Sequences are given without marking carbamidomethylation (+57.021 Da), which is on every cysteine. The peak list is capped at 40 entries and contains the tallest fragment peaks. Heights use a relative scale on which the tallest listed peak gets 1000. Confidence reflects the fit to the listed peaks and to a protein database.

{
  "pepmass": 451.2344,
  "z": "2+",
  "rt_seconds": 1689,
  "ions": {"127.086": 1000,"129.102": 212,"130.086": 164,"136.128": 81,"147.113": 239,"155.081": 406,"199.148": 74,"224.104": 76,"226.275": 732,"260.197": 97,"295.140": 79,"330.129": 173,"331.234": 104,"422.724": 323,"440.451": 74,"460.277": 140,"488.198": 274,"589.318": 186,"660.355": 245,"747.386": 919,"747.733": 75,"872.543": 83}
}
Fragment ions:
mz,ion
147.113,y1 +K
260.197,y2 +I
331.234,y3 +A
460.277,y4 +E
589.318,y5 +E
660.355,y6 +A
747.386,y7 +S
422.724,y8^2 +P
155.081,b2 +GP
129.102,y1-H2O
130.086,y1-NH3
224.104,b3-H2O
295.140,b4-H2O
127.086,a2
330.129,AEE internal
Interpretation: GPSAEEAIK
Confidence: 99%
Modifications: none
Formula: C38H64N10O15
Monoisotopic mass: 900.4553 Da
Mass error: -1.1 ppm
Matched intensity: 76%
Observed mass: 900.454 Da

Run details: Species listed for the study: Synechocystis sp. PCC 6803 and Chlamydomonas reinhardtii. Experimental condition: extract: co-immunoprecipitation eluate, in-gel trypsin digest. Protein cleavage by trypsin. Fragmentation was carried out by HCD.